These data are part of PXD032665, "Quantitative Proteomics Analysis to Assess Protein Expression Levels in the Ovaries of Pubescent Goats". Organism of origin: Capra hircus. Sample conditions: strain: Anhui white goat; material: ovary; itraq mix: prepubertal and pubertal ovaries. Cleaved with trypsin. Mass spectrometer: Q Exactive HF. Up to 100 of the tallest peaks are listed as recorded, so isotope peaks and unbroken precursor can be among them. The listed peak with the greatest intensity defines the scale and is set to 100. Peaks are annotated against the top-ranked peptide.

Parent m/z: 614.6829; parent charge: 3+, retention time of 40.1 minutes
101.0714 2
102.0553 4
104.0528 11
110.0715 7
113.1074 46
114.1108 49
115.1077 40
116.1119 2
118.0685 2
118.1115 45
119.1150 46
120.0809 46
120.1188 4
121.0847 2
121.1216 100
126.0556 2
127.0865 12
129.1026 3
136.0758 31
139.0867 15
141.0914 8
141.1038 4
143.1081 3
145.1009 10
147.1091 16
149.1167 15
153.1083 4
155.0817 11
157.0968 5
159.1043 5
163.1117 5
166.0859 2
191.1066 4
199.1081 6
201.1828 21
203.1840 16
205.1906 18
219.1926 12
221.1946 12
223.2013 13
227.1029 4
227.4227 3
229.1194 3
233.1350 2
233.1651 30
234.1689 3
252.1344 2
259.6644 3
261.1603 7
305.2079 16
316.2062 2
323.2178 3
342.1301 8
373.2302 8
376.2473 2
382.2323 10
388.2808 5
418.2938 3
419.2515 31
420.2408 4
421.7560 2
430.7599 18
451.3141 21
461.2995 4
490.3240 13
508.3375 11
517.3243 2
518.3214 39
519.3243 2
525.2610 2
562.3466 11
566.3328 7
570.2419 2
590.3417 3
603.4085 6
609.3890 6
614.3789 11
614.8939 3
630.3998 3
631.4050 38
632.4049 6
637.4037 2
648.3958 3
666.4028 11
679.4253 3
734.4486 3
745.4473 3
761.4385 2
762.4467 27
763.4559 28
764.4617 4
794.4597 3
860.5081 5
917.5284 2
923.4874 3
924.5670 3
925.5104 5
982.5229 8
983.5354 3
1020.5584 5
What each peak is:
451.31  y1 +K(+304.21)
508.34  y2 +G
609.39  y3 +T
666.40  y4 +G
763.46  y5 +P
382.23  y5++
860.51  y6 +P
430.76  y6++
917.53  y7 +G
419.25  b1 +(+304.21)-N
518.32  b2 +V
631.41  b3 +L
762.45  b4 +M
925.51  b5 +Y
982.52  b6 +G
648.40  y4-H2O
745.45  y5-H2O
373.23  y5-H2O++
421.76  y6-H2O++
490.32  a2
603.41  a3
734.45  a4
127.09  internal-GP-CO
155.08  internal-GP
252.13  internal-GPP
104.05  immonium M
136.08  immonium Y
113.11  reporter ion
114.11  reporter ion
115.11  reporter ion
116.11  reporter ion
118.11  reporter ion
119.12  reporter ion
120.12  reporter ion
121.12  reporter ion
519.32  b2 isotope
632.40  b3 isotope
764.46  y5 isotope
Leading candidate: (+304.21)-NVLMYGPPGTGK(+304.21) [99%]
Molecular formula: C69[13C]14H136N20[15N]2O22S
Theoretical neutral mass: 1841.0331 Da
Bonds covered: 11 of 11
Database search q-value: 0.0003
Precursor neutral mass: 1841.027 Da